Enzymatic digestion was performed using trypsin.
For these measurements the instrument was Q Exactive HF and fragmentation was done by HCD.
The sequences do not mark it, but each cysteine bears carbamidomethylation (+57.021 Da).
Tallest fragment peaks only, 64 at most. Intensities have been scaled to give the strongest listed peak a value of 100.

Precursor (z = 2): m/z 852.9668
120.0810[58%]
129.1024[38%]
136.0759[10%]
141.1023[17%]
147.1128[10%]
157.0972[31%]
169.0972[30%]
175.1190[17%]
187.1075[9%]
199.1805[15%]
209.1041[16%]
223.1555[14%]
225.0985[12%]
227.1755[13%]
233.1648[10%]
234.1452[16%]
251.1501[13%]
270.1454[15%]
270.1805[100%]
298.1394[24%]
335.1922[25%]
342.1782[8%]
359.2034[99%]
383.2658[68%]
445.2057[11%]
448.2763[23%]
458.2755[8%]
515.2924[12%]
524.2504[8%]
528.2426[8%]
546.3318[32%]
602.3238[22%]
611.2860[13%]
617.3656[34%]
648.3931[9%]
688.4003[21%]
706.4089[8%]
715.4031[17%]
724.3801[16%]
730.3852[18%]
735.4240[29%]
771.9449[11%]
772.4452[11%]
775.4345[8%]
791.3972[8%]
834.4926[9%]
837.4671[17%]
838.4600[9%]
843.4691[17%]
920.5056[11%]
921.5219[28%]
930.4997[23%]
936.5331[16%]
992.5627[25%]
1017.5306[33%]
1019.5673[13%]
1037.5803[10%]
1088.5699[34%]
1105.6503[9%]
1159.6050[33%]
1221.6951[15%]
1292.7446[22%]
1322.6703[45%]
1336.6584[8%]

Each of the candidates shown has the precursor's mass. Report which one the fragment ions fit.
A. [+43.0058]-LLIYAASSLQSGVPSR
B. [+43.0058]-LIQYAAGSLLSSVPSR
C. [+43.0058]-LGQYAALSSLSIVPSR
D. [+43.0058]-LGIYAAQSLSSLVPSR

Which one? A, [+43.0058]-LLIYAASSLQSGVPSR.

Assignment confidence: good
Labelled peaks: 129.1024 a1, 136.0759 Imm-Y, 157.0972 b1, 175.1190 y1, 199.1805 internal LI-CO, 227.1755 internal LI, 270.1805 b2, 342.1782 y3-NH3, 359.2034 y3, 383.2658 b3, 458.2755 y4, 515.2924 y5, 546.3318 b4, 602.3238 y6, 617.3656 b5, 688.4003 b6, 730.3852 y7, 775.4345 b7, 843.4691 y8, 930.4997 y9, 1017.5306 y10, 1088.5699 y11, 1159.6050 y12, 1322.6703 y13